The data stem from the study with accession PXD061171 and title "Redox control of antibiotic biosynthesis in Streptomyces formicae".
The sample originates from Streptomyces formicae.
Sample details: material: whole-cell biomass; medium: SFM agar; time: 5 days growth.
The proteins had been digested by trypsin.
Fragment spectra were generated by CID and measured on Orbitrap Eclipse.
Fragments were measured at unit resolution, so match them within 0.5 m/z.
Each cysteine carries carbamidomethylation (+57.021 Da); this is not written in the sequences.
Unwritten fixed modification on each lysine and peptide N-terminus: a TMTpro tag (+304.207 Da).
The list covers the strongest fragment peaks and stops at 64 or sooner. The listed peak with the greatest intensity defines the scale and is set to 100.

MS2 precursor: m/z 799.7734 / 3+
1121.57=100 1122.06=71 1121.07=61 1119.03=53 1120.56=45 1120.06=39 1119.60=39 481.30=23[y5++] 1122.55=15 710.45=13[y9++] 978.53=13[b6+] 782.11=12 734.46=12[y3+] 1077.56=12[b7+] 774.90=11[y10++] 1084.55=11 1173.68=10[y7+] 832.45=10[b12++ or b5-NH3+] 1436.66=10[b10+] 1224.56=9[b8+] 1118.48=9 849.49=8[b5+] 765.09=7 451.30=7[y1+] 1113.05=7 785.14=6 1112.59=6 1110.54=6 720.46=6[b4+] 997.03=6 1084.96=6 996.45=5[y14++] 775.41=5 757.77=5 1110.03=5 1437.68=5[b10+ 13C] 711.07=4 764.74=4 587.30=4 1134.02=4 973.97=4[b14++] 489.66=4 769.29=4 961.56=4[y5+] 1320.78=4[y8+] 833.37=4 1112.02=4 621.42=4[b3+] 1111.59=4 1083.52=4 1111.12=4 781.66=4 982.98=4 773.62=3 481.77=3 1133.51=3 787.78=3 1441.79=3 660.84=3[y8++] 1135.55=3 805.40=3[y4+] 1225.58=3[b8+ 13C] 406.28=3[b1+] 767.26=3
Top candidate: TTNVEEVFPDRAPWK - 99%
Chemical formula: C97[13C]14H171N23[15N]4O31
Mass error: -0.1 ppm
Cleavages seen: 11 of 14
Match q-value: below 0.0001
Source protein: Glycerophosphoryl diester phosphodiesterase (KY5_1899, A0A291Q610)
Residues: 96-110
Organism: Streptomyces formicae
Order not shown by the fragments: T2-N3, P9-D10, P13-W14